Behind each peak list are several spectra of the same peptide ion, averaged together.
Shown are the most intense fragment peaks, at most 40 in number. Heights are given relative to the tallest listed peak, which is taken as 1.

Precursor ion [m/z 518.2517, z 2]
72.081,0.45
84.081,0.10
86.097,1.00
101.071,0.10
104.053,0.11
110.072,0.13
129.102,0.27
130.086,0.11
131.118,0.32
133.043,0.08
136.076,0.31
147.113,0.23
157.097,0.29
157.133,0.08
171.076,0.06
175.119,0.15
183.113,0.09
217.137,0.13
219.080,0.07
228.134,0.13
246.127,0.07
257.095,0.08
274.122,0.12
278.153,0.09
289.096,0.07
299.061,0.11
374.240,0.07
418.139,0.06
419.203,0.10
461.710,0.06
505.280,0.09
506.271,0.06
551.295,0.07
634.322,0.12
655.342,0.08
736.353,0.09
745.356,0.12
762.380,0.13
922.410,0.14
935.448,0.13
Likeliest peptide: IC[+57.0215]QEMNIK
Conf.: near certain
Modified residues: carbamidomethylation on C2 | Matched intensity: 49% | Protein: S-formylglutathione hydrolase FrmB (frmB, P51025) | Protein positions: 236-243 | Organism: Escherichia coli | Order not fixed by the main ion series: N6-I7
Fragment annotation:
- 147.113: y1
- 374.240: y3
- 505.280: y4
- 634.322: y5
- 762.380: y6
- 922.410: y7
- 461.710: y7²⁺
- 274.122: b2
- 129.102: y1-H2O
- 130.086: y1-NH3
- 745.356: y6-NH3
- 246.127: a2
- 418.139: int C[+57.0215]QE
- 84.081: K-NH3 immonium
- 86.097: L/I immonium
- 101.071: Q immonium
- 104.053: M immonium
- 133.043: C(cam) immonium

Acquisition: The specimen is from Escherichia coli. The method of fragmentation was HCD.